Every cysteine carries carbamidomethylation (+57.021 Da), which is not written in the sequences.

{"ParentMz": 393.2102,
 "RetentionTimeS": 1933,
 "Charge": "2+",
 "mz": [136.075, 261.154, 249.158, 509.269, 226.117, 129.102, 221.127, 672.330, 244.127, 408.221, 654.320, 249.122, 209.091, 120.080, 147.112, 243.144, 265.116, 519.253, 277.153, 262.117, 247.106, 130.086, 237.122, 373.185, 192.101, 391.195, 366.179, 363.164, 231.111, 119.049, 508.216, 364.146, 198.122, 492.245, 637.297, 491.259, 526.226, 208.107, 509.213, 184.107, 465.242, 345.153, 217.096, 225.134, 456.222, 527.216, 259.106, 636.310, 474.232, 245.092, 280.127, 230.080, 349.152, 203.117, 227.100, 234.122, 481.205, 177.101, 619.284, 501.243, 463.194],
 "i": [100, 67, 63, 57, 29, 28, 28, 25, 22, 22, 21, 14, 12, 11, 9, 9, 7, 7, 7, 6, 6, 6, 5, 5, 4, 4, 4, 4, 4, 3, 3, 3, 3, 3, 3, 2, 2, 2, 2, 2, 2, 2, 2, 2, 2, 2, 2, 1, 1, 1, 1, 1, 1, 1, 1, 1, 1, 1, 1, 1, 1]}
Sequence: IYTFNK
ID confidence: near certain, 99%
Alternatives: none
Modifications: none
Formula: C38H56N8O10
Error: -7.7 ppm
Share of listed intensity explained: 83%
Bonds covered: 5 of 5
Organism: Homo sapiens
Observed mass: 784.406 Da
Residues the ladder does not order: none
What each peak is: imm(F) at 120.080, y1-H2O at 129.102, y1-NH3 at 130.086, imm(Y) at 136.075, y1 at 147.112, internal TF-CO at 221.127, internal TF-H2O at 231.111, internal FN-CO at 234.122, internal YT-CO at 237.122, y2-H2O at 243.144, y2-NH3 at 244.127, internal YT-H2O at 247.106, internal TF at 249.122, a2 at 249.158, y2 at 261.154, internal FN at 262.117, internal YT at 265.116, b2 at 277.153, internal TFN-H2O at 345.153, internal TFN at 363.164, y3-NH3 at 391.195, y3 at 408.221, y4-H2O at 491.259, y4-NH3 at 492.245, y4 at 509.269, internal YTFN at 526.226, y5-H2O at 654.320, y5 at 672.330

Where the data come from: Derived from Homo sapiens. The peptides come from proteins digested with trypsin. Fragmentation type: HCD.